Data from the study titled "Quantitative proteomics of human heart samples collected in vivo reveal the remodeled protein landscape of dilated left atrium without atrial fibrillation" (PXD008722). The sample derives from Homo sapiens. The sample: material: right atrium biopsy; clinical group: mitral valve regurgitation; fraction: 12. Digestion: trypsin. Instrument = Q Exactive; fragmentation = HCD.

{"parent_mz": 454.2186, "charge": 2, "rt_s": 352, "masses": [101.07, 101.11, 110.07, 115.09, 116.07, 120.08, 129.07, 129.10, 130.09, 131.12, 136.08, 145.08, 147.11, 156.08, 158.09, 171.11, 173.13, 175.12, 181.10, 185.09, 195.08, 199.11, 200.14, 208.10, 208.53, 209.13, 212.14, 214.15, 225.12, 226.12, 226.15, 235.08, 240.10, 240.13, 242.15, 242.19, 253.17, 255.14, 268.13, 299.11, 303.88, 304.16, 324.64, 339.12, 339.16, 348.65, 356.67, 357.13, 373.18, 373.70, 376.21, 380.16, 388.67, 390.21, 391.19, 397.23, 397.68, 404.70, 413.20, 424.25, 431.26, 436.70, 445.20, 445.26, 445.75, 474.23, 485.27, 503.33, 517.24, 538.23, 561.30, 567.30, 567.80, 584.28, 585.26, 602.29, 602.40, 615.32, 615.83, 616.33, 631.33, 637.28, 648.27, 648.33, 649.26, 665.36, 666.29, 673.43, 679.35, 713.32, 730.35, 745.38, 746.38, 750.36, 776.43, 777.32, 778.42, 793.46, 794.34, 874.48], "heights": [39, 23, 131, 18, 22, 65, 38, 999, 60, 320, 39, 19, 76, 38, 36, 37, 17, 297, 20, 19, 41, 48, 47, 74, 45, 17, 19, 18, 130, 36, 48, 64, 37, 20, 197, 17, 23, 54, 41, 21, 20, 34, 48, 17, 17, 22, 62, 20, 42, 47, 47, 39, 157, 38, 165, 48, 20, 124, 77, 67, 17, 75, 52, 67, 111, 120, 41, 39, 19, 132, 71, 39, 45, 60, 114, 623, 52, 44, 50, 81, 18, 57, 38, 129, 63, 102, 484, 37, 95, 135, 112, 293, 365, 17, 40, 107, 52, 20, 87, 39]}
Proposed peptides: {"LQQM(ox)SER": 0.99}
Theoretical neutral mass: 906.4229 Da | Mass error: -0.3 ppm | Backbone bonds with an ion: 6 of 6 | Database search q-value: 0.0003 | Source protein: KxDL motif-containing protein 1 (KXD1, Q9BQD3) | Taxon: Homo sapiens | Residues the ladder does not order: none
Peak identities:
m/z 101.07: imm(Q)
m/z 158.09: y1-NH3
m/z 175.12: y1
m/z 214.15: a2
m/z 225.12: b2-NH3
m/z 242.15: b2
m/z 304.16: y2
m/z 324.64: y5-H2O^2+
m/z 373.18: y3-H2O
m/z 388.67: y6-H2O^2+
m/z 391.19: y3
m/z 397.68: y6^2+
m/z 474.23: y4-CH4SO
m/z 517.24: b4
m/z 538.23: y4
m/z 602.29: y5-CH4SO
m/z 648.27: y5-H2O
m/z 649.26: y5-NH3
m/z 666.29: y5
m/z 730.35: y6-CH4SO
m/z 777.32: y6-NH3
m/z 794.34: y6